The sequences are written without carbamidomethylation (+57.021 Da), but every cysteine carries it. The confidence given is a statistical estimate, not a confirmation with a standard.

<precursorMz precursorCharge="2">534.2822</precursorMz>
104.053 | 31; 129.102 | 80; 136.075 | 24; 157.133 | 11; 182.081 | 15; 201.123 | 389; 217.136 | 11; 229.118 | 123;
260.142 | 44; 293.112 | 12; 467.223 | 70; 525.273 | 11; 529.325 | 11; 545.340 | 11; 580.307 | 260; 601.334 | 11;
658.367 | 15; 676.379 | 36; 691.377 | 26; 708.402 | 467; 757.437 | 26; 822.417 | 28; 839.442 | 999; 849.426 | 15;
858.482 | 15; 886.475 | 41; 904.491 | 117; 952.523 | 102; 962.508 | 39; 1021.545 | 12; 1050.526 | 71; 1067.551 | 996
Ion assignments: {"y6": 839.44, "prec": 1067.55, "y5": 708.40, "a2": 201.12, "y4": 580.31, "b2": 229.12, "y7": 952.52, "y3": 467.22, "MK internal": 260.14, "b7": 886.48, "imm(M)": 104.05, "y6-NH3": 822.42, "y5-NH3": 691.38, "b6": 757.44, "imm(Y)": 136.08, "a7": 858.48, "y1": 182.08, "y2-H2O": 293.11, "b5": 601.33, "prec-H2O^2": 525.27, "MKIR internal": 529.33}
Match: DIMKIREY (prob. 99%)
Modifications: none | Formula: C47H78N12O14S | Error: +1.6 ppm | Explained intensity: 90% | Bonds covered: 7 of 7 | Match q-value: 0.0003 | Observed mass: 1066.550 Da | Stretches of unproven order: none

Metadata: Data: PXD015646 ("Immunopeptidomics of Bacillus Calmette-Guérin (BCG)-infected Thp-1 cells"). Recorded for this sample: organism: Homo sapiens infected with Mycobacterium bovis BCG; strain: THP-1; material: macrophage-like cells (PMA-differentiated); treatment: infection with BCG-GFP; extract: HLA class I-bound peptides (W6/32 immunoprecipitation); fraction: pooled odd HPLC fractions. No protease digestion was performed before the peptides were measured. Acquisition was done on Orbitrap Fusion Lumos.